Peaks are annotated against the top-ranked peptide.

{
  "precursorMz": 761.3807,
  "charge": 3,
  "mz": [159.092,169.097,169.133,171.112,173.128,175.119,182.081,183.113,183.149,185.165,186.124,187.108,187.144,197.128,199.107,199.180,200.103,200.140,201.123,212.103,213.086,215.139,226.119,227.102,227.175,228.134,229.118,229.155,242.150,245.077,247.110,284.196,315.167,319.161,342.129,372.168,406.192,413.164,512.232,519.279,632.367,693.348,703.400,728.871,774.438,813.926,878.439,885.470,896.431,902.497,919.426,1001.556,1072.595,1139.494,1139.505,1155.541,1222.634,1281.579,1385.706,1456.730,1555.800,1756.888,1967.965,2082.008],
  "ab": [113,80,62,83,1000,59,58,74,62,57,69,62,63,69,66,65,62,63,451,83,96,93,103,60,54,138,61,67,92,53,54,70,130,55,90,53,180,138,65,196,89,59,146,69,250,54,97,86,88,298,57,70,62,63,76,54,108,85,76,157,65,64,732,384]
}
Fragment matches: none
Likeliest peptide: no peptide assigned
Observed mass: 2281.120 Da

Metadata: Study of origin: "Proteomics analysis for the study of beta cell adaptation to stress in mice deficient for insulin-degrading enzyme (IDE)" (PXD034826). The biological material was derived from Mus musculus. Recorded for this sample: strain: NOD; material: pancreatic islets. Proteins were subjected to digestion with trypsin. Measured on timsTOF. Processing: isotope clusters collapsed and converted to charge 1; other peaks left as measured.